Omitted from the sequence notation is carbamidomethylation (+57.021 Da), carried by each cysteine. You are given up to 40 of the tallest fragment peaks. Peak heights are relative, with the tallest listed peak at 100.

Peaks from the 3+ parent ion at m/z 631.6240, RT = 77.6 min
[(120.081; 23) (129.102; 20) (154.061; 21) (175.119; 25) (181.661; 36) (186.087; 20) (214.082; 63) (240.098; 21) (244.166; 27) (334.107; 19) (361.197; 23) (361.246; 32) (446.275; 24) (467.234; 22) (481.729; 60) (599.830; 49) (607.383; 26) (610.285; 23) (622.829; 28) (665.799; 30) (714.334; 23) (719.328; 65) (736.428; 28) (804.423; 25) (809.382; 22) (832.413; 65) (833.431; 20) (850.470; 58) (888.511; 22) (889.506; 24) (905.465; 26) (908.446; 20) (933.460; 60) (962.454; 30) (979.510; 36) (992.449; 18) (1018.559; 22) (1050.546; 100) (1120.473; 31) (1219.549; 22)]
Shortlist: {"LGEM[+15.9949]VQVESW[+3.9949]SHEWR": 0.40, "something else": 0.60}
Observed mass: 1891.850 Da
Ions assigned:
[(120.081; 23)[unknown] (129.102; 20)[unknown] (154.061; 21)[unknown] (175.119; 25)[y1] (181.661; 36)[unknown] (186.087; 20)[unknown] (214.082; 63)[unknown] (240.098; 21)[unknown] (244.166; 27)[unknown] (334.107; 19)[unknown] (361.197; 23)[y2] (361.246; 32)[unknown] (446.275; 24)[unknown] (467.234; 22)[unknown] (481.729; 60)[unknown] (599.830; 49)[unknown] (607.383; 26)[unknown] (610.285; 23)[y9++] (622.829; 28)[unknown] (665.799; 30)[y10-NH3++] (714.334; 23)[y5] (719.328; 65)[unknown] (736.428; 28)[unknown] (804.423; 25)[unknown] (809.382; 22)[unknown] (832.413; 65)[unknown] (833.431; 20)[unknown] (850.470; 58)[unknown] (888.511; 22)[unknown] (889.506; 24)[unknown] (905.465; 26)[unknown] (908.446; 20)[unknown] (933.460; 60)[unknown] (962.454; 30)[unknown] (979.510; 36)[unknown] (992.449; 18)[unknown] (1018.559; 22)[unknown] (1050.546; 100)[unknown] (1120.473; 31)[y8] (1219.549; 22)[y9]]

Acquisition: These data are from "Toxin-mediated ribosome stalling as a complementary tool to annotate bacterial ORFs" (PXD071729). The sample material stems from Mycobacterium tuberculosis H37Rv. Enzyme: trypsin. Source instrument: Orbitrap Eclipse.